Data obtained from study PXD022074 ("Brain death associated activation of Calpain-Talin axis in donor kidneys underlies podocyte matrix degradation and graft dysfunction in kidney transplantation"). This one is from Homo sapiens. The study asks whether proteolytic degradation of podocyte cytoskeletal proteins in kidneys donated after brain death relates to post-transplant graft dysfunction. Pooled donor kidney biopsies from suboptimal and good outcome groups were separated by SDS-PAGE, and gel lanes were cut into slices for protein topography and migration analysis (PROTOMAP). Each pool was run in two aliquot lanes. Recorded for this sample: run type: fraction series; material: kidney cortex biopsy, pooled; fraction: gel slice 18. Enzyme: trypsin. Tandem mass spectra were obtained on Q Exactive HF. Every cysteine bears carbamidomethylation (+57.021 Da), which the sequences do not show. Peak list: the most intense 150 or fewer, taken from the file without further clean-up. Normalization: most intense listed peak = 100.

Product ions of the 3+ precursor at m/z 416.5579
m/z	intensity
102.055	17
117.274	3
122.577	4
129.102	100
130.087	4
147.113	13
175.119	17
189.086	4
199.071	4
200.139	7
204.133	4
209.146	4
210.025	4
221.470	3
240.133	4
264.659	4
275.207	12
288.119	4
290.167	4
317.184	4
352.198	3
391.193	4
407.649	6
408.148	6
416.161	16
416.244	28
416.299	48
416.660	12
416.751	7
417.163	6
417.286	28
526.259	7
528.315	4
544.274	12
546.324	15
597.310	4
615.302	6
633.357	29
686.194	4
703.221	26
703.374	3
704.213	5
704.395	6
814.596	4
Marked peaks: imm E 102.055, y1-H2O 129.102, y1-NH3 130.087, y1 147.113, y4²⁺ 209.146, b2-NH3 240.133, y5-H2O²⁺ 264.659, y2 275.207, internal AES 288.119, y6²⁺ 317.184, b5-H2O 526.259, y5-H2O 528.315, b5 544.274, y5 546.324, y6 633.357, y7 704.395
Likeliest peptide: KQAESASEAAKK
Assignment confidence: very high, 99%
Mods: none; Chemical formula: C51H90N16O20; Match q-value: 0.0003; Protein match: B-cell receptor-associated protein 31 (BCAP31, P51572); Location: 138-149; Neutral mass: 1246.652 Da; Order taken from the database: K1-S5